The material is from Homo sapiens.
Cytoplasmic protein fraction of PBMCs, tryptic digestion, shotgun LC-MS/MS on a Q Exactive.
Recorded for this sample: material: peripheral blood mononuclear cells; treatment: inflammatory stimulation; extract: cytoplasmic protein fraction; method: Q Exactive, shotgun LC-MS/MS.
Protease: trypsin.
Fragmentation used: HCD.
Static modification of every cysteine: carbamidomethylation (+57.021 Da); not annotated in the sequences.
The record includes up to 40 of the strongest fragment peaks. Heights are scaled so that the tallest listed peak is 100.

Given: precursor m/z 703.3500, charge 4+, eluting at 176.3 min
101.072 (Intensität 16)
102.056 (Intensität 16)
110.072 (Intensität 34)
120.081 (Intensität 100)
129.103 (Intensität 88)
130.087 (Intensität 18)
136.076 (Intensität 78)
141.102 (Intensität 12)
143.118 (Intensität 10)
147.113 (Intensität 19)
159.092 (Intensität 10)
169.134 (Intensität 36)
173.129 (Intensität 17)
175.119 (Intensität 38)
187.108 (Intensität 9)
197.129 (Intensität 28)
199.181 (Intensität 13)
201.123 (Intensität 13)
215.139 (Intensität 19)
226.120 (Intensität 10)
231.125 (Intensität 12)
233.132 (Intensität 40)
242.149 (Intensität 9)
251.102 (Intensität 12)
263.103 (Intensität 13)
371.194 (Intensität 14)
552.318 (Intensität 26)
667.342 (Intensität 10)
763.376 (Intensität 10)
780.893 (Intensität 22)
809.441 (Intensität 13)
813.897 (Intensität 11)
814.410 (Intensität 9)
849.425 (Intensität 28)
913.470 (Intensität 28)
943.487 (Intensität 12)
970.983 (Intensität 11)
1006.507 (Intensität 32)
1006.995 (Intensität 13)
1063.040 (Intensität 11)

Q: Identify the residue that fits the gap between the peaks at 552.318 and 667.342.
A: It works out to 115.024, which fits aspartate (D) (residue mass 115.027).

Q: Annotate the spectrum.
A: 175.119 y1 +R, 552.318 y4 +TLY, 667.342 y5 +D, 943.487 y7 +YL, 780.893 y12 2+, 849.425 y13 2+ +H, 913.470 y14 2+ +K, 970.983 y15 2+ +D, 1006.507 y16 2+ +A, 1063.040 y17 2+ +L, 763.376 y18 3+ +Y, 197.129 b2-CH4SO, 233.132 a2, 215.139 int TL, 263.103 int FD, 101.072 Q immonium, 102.056 E immonium, 110.072 H immonium, 120.081 F immonium, 136.076 Y immonium

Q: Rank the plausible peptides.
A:
1. M(+15.99)LFDYLADKHGFRQEYLDTLYR: good, 90%

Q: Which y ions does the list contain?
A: y1, y4, y5, y7, y12, y13, y14, y15, y16, y17 and y18.

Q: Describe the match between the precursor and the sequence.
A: That is an error of +6.2 ppm, since the calculated m/z is 703.3456.

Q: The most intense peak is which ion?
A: m/z 120.081 = F immonium; the immonium ion of phenylalanine.